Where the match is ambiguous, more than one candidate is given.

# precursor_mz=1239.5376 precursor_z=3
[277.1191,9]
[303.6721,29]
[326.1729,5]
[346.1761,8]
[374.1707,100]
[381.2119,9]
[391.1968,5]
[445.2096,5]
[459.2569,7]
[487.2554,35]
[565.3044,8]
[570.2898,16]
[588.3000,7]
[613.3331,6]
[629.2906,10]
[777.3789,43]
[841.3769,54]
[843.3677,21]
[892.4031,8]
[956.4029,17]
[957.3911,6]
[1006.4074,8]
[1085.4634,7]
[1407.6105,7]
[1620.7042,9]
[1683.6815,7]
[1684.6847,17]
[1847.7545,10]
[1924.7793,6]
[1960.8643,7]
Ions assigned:
374.17,internal-PFE
841.38,y7
777.38,y7-CH4SO
487.26,internal-PFEL
956.40,y8
629.29,y5
381.21,y3
892.40,y8-CH4SO
588.30,internal-PFELT
1683.68,y14
Leading candidate: AMPFELTYADDNNQFLYYNNAHQDPDTM(ox)YAK
Match probability: 0.60

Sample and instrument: The sample analysed here came from Streptococcus mutans serotype C. Experimental condition: material: cytoplasmic membrane; medium: Terleckyj defined medium; genotype: wild type. The digest was prepared with trypsin. Mass spectrometer used: Q Exactive HF.